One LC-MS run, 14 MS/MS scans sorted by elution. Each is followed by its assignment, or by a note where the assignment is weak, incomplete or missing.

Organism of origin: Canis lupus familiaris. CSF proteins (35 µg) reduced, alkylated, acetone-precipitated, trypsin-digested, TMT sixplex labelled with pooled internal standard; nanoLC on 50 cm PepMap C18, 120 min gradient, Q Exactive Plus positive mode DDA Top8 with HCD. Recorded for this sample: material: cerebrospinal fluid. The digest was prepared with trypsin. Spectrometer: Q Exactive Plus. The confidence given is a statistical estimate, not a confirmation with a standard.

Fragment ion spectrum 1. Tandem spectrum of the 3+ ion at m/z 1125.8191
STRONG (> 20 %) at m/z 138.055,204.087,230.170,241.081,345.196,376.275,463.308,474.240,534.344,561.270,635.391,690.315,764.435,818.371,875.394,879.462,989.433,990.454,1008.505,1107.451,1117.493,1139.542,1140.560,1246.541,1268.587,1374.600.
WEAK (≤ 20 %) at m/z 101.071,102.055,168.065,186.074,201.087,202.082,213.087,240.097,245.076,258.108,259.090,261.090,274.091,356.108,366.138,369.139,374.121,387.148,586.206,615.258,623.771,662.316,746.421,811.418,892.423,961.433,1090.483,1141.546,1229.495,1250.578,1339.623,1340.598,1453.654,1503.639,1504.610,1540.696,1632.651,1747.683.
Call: [TMT6plex]-DESEQGNQEQEEDSSNAEMEDETASK[TMT6plex] via the M+1 peak (very high, 99%)
Calculated monoisotopic mass: 3373.4265 Da
Explained intensity: 77%
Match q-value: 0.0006
Interpreted peaks:
- 101.071: imm(Q)
- 102.055: imm(E)
- 201.087: internal AE
- 202.082: internal SN
- 230.170: cleaved tag
- 240.097: internal EQ-H2O
- 241.081: internal EE-H2O
- 245.076: internal ED
- 258.108: internal EQ
- 259.090: internal EE
- 261.090: internal EM
- 345.196: b1
- 356.108: internal EED-H2O
- 369.139: internal EQE-H2O
- 374.121: internal EED
- 376.275: y1
- 387.148: internal EQE
- 463.308: y2
- 474.240: b2
- 534.344: y3
- 561.270: b3
- 635.391: y4
- 662.316: a4
- 690.315: b4
- 746.421: y5-H2O
- 764.435: y5
- 818.371: b5
- 875.394: b6
- 879.462: y6
- 989.433: b7
- 1008.505: y7
- 1117.493: b8
- 1139.542: y8
- 1246.541: b9
- 1250.578: y9-H2O
- 1268.587: y9
- 1339.623: y10
- 1374.600: b10
- 1453.654: y11
- 1503.639: b11
- 1540.696: y12

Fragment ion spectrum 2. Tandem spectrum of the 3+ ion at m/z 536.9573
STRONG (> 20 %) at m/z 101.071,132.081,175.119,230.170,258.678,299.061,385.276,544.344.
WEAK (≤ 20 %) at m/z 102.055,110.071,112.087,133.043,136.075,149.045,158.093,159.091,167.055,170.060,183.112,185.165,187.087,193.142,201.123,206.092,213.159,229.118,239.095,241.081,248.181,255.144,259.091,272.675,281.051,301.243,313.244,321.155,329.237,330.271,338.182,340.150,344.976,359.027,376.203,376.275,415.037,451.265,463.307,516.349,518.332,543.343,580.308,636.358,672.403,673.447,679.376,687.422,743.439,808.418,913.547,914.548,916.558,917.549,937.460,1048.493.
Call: K[TMT6plex]WQEEVELYR (high, 90%) / [TMT6plex]-KWQEEVELYR (very low, 10%)
The peaks do not settle the modification site.
Calculated monoisotopic mass: 1607.8510 Da
Explained intensity: 50%
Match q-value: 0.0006
Interpreted peaks (first sequence):
- 101.071: imm(Q)
- 102.055: imm(E)
- 112.087: imm(R-NH3)
- 136.075: imm(Y)
- 158.093: y1-NH3
- 159.091: imm(W)
- 175.119: y1
- 230.170: cleaved tag
- 272.675: b2++
- 321.155: y2-NH3
- 330.271: a1
- 338.182: y2
- 451.265: y3
- 516.349: a2
- 544.344: b2
- 580.308: y4
- 672.403: b3
- 679.376: y5
- 808.418: y6
- 937.460: y7
- 1048.493: y8-NH3

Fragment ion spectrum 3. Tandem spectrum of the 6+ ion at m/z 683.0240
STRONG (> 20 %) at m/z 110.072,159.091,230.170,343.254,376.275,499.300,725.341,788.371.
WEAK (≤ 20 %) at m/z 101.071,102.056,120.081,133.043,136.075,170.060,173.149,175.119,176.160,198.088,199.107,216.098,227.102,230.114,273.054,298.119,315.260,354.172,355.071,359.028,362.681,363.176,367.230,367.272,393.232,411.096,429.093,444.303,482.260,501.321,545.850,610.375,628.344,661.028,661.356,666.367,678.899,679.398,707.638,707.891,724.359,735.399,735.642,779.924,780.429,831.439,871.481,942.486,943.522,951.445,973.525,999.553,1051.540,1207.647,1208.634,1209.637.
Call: [TMT6plex]-HN[Deamidated]QDPEWQSQEEK[TMT6plex]PEVISDHEEIDK[TMT6plex]K[TMT6plex] via the M+1 peak (moderate, 80%) / other (very low, 20%)
Interpreted peaks:
- 101.071: imm(Q)
- 102.056: imm(E)
- 110.072: imm(H)
- 159.091: imm(W)
- 230.170: cleaved tag
- 354.172: b4-H2O++
- 363.176: b4++
- 367.230: b1
- 367.272: y2++
- 376.275: y1
- 482.260: b2
- 545.850: y5++
- 610.375: y6++
- 666.367: y13+++
- 678.899: y7++
- 679.398: y7++ isotope
- 725.341: b4
- 779.924: y9++
- 780.429: y9++ isotope
- 871.481: y16+++
- 951.445: b6

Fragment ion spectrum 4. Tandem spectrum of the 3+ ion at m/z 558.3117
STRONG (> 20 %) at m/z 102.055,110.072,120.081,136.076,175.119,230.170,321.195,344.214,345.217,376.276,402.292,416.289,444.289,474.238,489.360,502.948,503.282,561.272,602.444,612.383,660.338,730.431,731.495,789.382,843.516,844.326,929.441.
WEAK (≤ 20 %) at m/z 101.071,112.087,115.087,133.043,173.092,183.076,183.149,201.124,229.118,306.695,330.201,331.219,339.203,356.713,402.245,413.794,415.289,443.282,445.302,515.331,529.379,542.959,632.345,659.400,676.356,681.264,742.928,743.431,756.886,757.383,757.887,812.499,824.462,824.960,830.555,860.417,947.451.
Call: [TMT6plex]-EDSVEASLPLQVR via the M+1 peak (very high, 99%)
Calculated monoisotopic mass: 1670.9042 Da
Explained intensity: 33%
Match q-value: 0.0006
Interpreted peaks:
- 101.071: imm(Q)
- 102.055: imm(E)
- 112.087: imm(R-NH3)
- 175.119: y1
- 230.170: cleaved tag
- 306.695: y5++
- 331.219: a1
- 339.203: internal PLQ
- 402.245: y3
- 474.238: b2
- 515.331: y4
- 561.272: b3
- 612.383: y5
- 632.345: a4
- 660.338: b4
- 789.382: b5
- 812.499: y7
- 860.417: b6
- 929.441: b7-H2O
- 947.451: b7

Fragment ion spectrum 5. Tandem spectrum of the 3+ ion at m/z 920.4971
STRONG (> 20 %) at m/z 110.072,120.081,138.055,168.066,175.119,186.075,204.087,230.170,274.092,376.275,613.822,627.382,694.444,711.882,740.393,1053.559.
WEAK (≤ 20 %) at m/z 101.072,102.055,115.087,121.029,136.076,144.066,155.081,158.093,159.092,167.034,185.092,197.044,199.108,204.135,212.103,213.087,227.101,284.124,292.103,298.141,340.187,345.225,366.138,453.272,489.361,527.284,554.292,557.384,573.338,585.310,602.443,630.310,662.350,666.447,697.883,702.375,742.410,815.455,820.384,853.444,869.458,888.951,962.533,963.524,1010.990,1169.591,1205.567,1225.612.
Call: [TMT6plex]-IITHPNFN[Deamidated]GN[Deamidated]TLDNDIM[Oxidation]LIK[TMT6plex] (very low, 25%) / [TMT6plex]-IITHPNFN[Deamidated]GNTLDNDIM[Oxidation]LIK[TMT6plex] via the M+1 peak (very low, 20%) / [TMT6plex]-IITHPNFN[Deamidated]GNTLDN[Deamidated]DIM[Oxidation]LIK[TMT6plex] (very low, 10%) / other (low, 45%)
Interpreted peaks (first sequence):
- 110.072: imm(H)
- 120.081: imm(F)
- 230.170: cleaved tag
- 376.275: y1
- 453.272: b6++
- 489.361: y2
- 557.384: b3
- 602.443: y3
- 666.447: a4
- 694.444: b4

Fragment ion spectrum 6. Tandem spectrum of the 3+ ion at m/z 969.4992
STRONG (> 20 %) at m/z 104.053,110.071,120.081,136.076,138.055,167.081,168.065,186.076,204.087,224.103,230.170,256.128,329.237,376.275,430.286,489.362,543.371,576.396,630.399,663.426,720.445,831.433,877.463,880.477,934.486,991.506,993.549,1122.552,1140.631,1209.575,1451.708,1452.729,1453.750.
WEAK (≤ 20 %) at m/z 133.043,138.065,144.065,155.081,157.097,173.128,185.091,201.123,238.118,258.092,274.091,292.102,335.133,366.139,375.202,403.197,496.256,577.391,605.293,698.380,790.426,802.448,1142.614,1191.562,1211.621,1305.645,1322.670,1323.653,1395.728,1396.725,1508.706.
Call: [TMT6plex]-VTISC[Carbamidomethyl]SGGMSLEGPSAFLC[Carbamidomethyl]GSSLK[TMT6plex] via the M+3 peak (very high, 99%)
Calculated monoisotopic mass: 2902.4644 Da
Explained intensity: 66%
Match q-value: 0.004
Interpreted peaks:
- 104.053: imm(M)
- 120.081: imm(F)
- 133.043: imm(C(cam))
- 155.081: internal GP
- 157.097: internal PS-CO
- 167.081: internal PS-H2O
- 173.128: internal IS-CO
- 185.091: internal PS
- 201.123: internal IS
- 230.170: cleaved tag
- 238.118: internal PSA-H2O
- 256.128: internal PSA
- 329.237: b1
- 376.275: y1
- 403.197: internal PSAF
- 430.286: b2
- 489.362: y2
- 543.371: b3
- 576.396: y3
- 630.399: b4
- 663.426: y4
- 698.380: y11++
- 720.445: y5
- 790.426: b5
- 877.463: b6
- 880.477: y6
- 934.486: b7
- 991.506: b8
- 993.549: y7
- 1122.552: b9
- 1140.631: y8
- 1191.562: b10-H2O
- 1209.575: b10
- 1322.670: b11
- 1395.728: y11
- 1396.725: y11 isotope
- 1451.708: b12
- 1508.706: b13

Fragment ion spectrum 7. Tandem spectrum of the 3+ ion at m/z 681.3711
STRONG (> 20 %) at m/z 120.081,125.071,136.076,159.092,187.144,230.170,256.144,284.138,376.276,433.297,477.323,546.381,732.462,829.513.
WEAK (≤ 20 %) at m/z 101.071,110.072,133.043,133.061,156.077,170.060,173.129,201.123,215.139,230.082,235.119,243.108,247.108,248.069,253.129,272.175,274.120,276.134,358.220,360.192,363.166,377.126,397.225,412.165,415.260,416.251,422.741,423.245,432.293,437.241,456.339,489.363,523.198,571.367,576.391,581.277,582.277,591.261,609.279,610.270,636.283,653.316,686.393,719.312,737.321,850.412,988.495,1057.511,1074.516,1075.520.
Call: TLC[Carbamidomethyl]SFQIYTVPWLGK[TMT6plex] (very high, 99%)
Calculated monoisotopic mass: 2041.0910 Da
Explained intensity: 71%
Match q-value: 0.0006
Interpreted peaks:
- 101.071: imm(Q)
- 120.081: imm(F)
- 133.043: imm(C(cam))
- 136.076: imm(Y)
- 159.092: imm(W)
- 173.129: internal TV-CO
- 187.144: a2
- 201.123: internal TV
- 215.139: b2
- 230.170: cleaved tag
- 248.069: internal C[Carbamidomethyl]S
- 256.144: internal PW-CO
- 274.120: internal LC[Carbamidomethyl]
- 276.134: internal FQ
- 284.138: internal PW
- 358.220: y4-NH3++
- 363.166: internal SFQ
- 376.276: y1
- 397.225: internal PWL
- 415.260: y5++
- 433.297: y2
- 523.198: internal C[Carbamidomethyl]SFQ
- 546.381: y3
- 591.261: b5-H2O
- 719.312: b6-H2O
- 732.462: y4
- 829.513: y5
- 850.412: b7

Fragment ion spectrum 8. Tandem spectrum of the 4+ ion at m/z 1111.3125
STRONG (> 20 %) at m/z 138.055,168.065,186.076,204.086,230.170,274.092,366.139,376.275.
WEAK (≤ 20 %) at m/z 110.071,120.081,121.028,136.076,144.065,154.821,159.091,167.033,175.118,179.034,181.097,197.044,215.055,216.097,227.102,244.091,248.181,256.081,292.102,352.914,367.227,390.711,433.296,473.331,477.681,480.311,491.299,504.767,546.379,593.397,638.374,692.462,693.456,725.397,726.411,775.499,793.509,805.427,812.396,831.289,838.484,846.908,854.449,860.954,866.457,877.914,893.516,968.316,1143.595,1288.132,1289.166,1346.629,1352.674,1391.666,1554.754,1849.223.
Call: [TMT6plex]-HLIVTPSGC[Carbamidomethyl]GEQN[Deamidated]MIGMTPTVIALHYLDQTEQWDK[TMT6plex] (moderate, 70%) / [TMT6plex]-HLIVTPSGC[Carbamidomethyl]GEQ[Deamidated]NMIGMTPTVIALHYLDQTEQWDK[TMT6plex] (very low, 20%)
Interpreted peaks (first sequence):
- 110.071: imm(H)
- 136.076: imm(Y)
- 159.091: imm(W)
- 230.170: cleaved tag
- 367.227: b1
- 376.275: y1
- 480.311: b2
- 491.299: y2
- 593.397: b3
- 692.462: b4
- 775.499: b5-H2O
- 793.509: b5
- 805.427: y4
- 812.396: b13++
- 877.914: b14++
- 1143.595: y17++
- 1288.132: y20++
- 1554.754: y10

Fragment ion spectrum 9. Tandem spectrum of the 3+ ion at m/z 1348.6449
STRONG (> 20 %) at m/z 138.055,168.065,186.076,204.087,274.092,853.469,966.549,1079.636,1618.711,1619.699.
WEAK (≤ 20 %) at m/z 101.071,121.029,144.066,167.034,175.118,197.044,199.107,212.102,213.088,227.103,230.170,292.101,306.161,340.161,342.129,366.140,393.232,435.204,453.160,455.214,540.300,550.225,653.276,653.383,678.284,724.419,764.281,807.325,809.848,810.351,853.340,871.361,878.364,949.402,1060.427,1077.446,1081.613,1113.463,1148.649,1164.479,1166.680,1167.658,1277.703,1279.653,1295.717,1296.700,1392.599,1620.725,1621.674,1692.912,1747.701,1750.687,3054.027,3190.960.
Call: [TMT6plex]-YFLAELLSEP[Oxidation]NQTENDALEPEDLSQAAEQDEMR via the M+3 peak (high, 90%)
Calculated monoisotopic mass: 4039.8684 Da
Explained intensity: 43%
Interpreted peaks:
- 101.071: imm(Q)
- 175.118: y1
- 230.170: cleaved tag
- 306.161: y2
- 342.129: internal PED
- 393.232: b1
- 435.204: y3
- 455.214: internal PEDL
- 540.300: b2
- 550.225: y4
- 653.383: b3
- 678.284: y5
- 724.419: b4
- 807.325: y6
- 809.848: y14++
- 810.351: y14++ isotope
- 853.469: b5
- 878.364: y7
- 949.402: y8
- 966.549: b6
- 1060.427: y9-NH3
- 1077.446: y9
- 1079.636: b7
- 1148.649: b8-H2O
- 1164.479: y10
- 1166.680: b8
- 1277.703: b9-H2O
- 1295.717: b9
- 1392.599: y12
- 1618.711: y14

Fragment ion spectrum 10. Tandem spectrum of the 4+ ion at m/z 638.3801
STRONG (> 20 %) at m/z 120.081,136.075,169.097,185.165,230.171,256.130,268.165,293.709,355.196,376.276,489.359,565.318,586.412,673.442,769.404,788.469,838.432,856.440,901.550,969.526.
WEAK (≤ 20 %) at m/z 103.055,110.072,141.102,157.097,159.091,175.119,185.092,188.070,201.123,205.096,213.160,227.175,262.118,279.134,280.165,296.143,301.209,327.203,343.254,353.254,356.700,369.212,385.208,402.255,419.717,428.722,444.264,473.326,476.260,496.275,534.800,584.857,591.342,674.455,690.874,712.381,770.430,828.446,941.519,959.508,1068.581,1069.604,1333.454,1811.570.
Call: [TMT6plex]-ATYFGSIVLLSPAVIDSPLK[TMT6plex] via the M+1 peak (very high, 99%)
Calculated monoisotopic mass: 2548.4922 Da
Explained intensity: 77%
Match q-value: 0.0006
Interpreted peaks:
- 120.081: imm(F)
- 136.075: imm(Y)
- 141.102: internal PA-CO
- 157.097: internal SP-CO
- 169.097: internal PA
- 185.092: internal SP
- 185.165: internal IV-CO
- 201.123: internal SI
- 205.096: internal FG
- 213.160: internal IV
- 227.175: internal LL
- 230.171: cleaved tag
- 256.130: internal SPA
- 268.165: internal PAV
- 293.709: y3++
- 301.209: b1
- 355.196: internal SPAV
- 369.212: internal LSPA
- 376.276: y1
- 402.255: b2
- 489.359: y2
- 496.275: internal PAVID
- 565.318: b3
- 584.857: y9++
- 586.412: y3
- 673.442: y4
- 712.381: b4
- 769.404: b5
- 788.469: y5
- 828.446: a6
- 838.432: b6-H2O
- 856.440: b6
- 901.550: y6
- 969.526: b7
- 1068.581: b8

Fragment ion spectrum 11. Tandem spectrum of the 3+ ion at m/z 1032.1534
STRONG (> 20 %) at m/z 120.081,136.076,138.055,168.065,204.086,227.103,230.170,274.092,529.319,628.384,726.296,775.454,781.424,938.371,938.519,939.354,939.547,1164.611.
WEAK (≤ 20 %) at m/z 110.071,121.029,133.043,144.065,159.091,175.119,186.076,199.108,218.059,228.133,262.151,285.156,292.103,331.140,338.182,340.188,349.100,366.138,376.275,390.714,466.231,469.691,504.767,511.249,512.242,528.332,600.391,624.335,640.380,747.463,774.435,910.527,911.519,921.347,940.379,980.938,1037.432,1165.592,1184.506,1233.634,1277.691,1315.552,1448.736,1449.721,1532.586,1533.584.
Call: [TMT6plex]-GLEVFYPELGNIGC[Carbamidomethyl]MFVPDC[Carbamidomethyl]NNYR via the M+1 peak (very high, 98%)
Calculated monoisotopic mass: 3092.4397 Da
Explained intensity: 59%
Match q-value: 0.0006
Interpreted peaks:
- 120.081: imm(F)
- 133.043: imm(C(cam))
- 136.076: imm(Y)
- 175.119: y1
- 199.108: internal PE-CO
- 218.059: internal GC[Carbamidomethyl]
- 227.103: internal PE
- 228.133: internal NI
- 230.170: cleaved tag
- 285.156: internal LGN
- 331.140: internal IGC[Carbamidomethyl]
- 338.182: y2
- 340.188: internal PEL
- 349.100: internal GC[Carbamidomethyl]M
- 469.691: y7++
- 511.249: internal PELGN
- 529.319: b3
- 600.391: a4
- 624.335: internal PELGNI
- 628.384: b4
- 726.296: y5
- 775.454: b5
- 921.347: y7-NH3
- 938.371: y7
- 938.519: b6
- 1037.432: y8
- 1164.611: b8
- 1184.506: y9
- 1277.691: b9
- 1315.552: y10
- 1448.736: b11
- 1532.586: y12
- 1533.584: y12 isotope

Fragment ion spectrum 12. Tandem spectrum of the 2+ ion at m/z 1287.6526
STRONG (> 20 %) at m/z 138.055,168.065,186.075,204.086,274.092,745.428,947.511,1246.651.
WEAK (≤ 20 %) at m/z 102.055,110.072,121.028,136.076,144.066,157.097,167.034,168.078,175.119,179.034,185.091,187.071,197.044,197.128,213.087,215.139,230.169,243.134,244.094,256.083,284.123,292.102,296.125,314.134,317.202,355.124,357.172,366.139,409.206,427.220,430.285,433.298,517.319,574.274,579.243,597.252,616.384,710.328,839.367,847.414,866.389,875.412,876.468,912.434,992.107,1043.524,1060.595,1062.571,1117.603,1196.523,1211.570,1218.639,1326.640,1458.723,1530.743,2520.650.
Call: [TMT6plex]-SLSVEMALGEPDAPSELLEGGEI via the M+2 peak (very high, 99%)
Calculated monoisotopic mass: 2571.2829 Da
Explained intensity: 37%
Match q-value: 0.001
Interpreted peaks:
- 102.055: imm(E)
- 230.169: cleaved tag
- 243.134: y2-H2O
- 244.094: internal EGG
- 284.123: internal GEP
- 296.125: internal PSE-H2O
- 314.134: internal PSE
- 317.202: b1
- 357.172: y4-H2O
- 427.220: internal PSEL
- 430.285: b2
- 517.319: b3
- 597.252: internal PDAPSE
- 616.384: b4
- 745.428: b5
- 876.468: b6
- 947.511: b7
- 1043.524: y10
- 1060.595: b8
- 1117.603: b9
- 1211.570: y12-H2O
- 1246.651: b10
- 1326.640: y13
- 1458.723: b12

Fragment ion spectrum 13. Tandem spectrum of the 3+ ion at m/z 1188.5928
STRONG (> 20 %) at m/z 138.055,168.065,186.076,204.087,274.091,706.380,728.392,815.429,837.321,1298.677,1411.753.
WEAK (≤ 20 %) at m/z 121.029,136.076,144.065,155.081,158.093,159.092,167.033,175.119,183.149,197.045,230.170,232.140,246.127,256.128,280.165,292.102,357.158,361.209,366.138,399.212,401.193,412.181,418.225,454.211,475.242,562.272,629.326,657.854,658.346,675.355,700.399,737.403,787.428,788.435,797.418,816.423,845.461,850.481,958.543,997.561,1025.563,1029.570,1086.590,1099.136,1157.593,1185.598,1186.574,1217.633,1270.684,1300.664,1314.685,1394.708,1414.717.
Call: [TMT6plex]-MGPNVSPIC[Carbamidomethyl]LP[Oxidation]GTSSEYDPPMGALGLISGWGR via the M+2 peak (high, 90%)
Calculated monoisotopic mass: 3560.7305 Da
Explained intensity: 51%
Interpreted peaks:
- 136.076: imm(Y)
- 155.081: internal GP
- 158.093: y1-NH3
- 159.092: imm(W)
- 175.119: y1
- 230.170: cleaved tag
- 232.140: y2
- 357.158: internal PMGA
- 361.209: b1
- 401.193: y3-NH3
- 418.225: b2
- 454.211: internal PPMGA
- 475.242: y4
- 562.272: y5
- 629.326: b4
- 657.854: y13++
- 675.355: y6
- 700.399: a5
- 706.380: y14++
- 728.392: b5
- 787.428: a6
- 788.435: y7
- 797.418: b6-H2O
- 815.429: b6
- 845.461: y8
- 958.543: y9
- 997.561: a8
- 1025.563: b8
- 1029.570: y10
- 1086.590: y11
- 1157.593: a9
- 1185.598: b9
- 1217.633: y12
- 1270.684: a10
- 1298.677: b10
- 1314.685: y13
- 1394.708: b11-NH3
- 1411.753: b11

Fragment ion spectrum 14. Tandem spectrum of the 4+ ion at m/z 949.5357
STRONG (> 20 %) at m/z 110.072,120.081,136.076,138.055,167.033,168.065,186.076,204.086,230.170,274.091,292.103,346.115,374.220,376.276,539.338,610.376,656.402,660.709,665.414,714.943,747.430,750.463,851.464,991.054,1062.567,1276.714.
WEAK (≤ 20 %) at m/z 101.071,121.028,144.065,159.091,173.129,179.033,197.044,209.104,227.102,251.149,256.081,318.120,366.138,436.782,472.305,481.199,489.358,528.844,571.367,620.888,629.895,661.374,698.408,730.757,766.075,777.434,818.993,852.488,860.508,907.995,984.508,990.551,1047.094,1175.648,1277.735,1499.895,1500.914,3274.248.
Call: [TMT6plex]-K[TMT6plex]VADALTTAVAHLDDLPSALSALSDLHAYK[TMT6plex] via the M+1 peak (very high, 99%)
Calculated monoisotopic mass: 3793.1234 Da
Explained intensity: 51%
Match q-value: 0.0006
Interpreted peaks:
- 110.072: imm(H)
- 136.076: imm(Y)
- 209.104: internal AH
- 230.170: cleaved tag
- 251.149: internal HL
- 374.220: y4++
- 376.276: y1
- 436.782: b4++
- 472.305: b5++
- 528.844: b6++
- 539.338: y2
- 610.376: y3
- 620.888: b8-H2O++
- 629.895: b8++
- 656.402: b9-H2O++
- 660.709: b15+++
- 665.414: b9++
- 698.408: b16+++
- 714.943: b10++
- 730.757: b17+++
- 747.430: y4
- 750.463: b11++
- 818.993: b12++
- 851.464: y14++
- 860.508: y5
- 990.551: b15++
- 991.054: b15++ isotope
- 1047.094: b16++
- 1062.567: y7
- 1175.648: y8
- 1499.895: b11